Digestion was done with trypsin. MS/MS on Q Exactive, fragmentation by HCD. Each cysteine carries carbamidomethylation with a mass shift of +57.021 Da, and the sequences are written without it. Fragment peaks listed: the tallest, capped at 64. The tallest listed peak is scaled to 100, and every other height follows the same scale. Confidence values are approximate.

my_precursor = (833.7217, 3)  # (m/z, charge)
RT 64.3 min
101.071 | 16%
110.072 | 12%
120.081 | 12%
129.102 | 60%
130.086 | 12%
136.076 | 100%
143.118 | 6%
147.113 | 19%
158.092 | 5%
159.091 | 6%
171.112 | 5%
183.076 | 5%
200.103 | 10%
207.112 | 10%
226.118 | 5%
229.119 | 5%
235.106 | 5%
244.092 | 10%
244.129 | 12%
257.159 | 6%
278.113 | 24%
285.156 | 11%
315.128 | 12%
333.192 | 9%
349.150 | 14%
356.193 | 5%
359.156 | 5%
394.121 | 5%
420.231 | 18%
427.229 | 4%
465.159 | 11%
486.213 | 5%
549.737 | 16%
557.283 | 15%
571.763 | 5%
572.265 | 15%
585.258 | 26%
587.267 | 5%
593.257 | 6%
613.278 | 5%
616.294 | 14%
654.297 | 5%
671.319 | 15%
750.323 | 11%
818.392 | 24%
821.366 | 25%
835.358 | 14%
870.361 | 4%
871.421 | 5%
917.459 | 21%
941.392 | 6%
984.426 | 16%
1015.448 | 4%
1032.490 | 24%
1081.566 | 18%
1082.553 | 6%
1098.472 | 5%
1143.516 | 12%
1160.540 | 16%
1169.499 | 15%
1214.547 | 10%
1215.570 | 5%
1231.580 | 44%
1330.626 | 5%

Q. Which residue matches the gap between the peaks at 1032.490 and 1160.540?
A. The residue matching the gap of 128.050 is glutamine (Q), residue mass 128.059.

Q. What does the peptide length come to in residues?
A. Residue count: 21.

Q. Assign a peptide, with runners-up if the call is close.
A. LDKDDYAYNAVAQDVFNHSWK
Match confidence: 99%
Next best: none close

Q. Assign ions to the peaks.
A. 147.113 (y1) | 333.192 (y2) | 557.283 (y4) | 671.319 (y5) | 818.392 (y6) | 917.459 (y7) | 1032.490 (y8) | 1160.540 (y9) | 1231.580 (y10) | 616.294 (y10(2+)) | 229.119 (b2) | 587.267 (b5) | 750.323 (b6) | 821.366 (b7) | 984.426 (b8) | 1098.472 (b9) | 549.737 (b9(2+)) | 1169.499 (b10) | 585.258 (b10(2+)) | 129.102 (y1-H2O) | 130.086 (y1-NH3) | 654.297 (y5-NH3) | 1015.448 (y8-NH3) | 1143.516 (y9-NH3) | 571.763 (y9-H2O(2+)) | 572.265 (y9-NH3(2+)) | 1214.547 (y10-NH3) | 143.118 (AV-CO internal) | 171.112 (AV internal) | 200.103 (AQ internal) | 207.112 (YA-CO internal) | 235.106 (YA internal) | 244.092 (QD internal) | 244.129 (DK internal) | 278.113 (YN internal) | 285.156 (NAV internal) | 315.128 (AQD internal) | 349.150 (AYN internal) | 356.193 (NAVA internal) | 359.156 (DKD internal) | 394.121 (DDY internal) | 465.159 (DDYA internal) | 101.071 (Imm-Q) | 110.072 (Imm-H) | 120.081 (Imm-F) | 136.076 (Imm-Y) | 159.091 (Imm-W)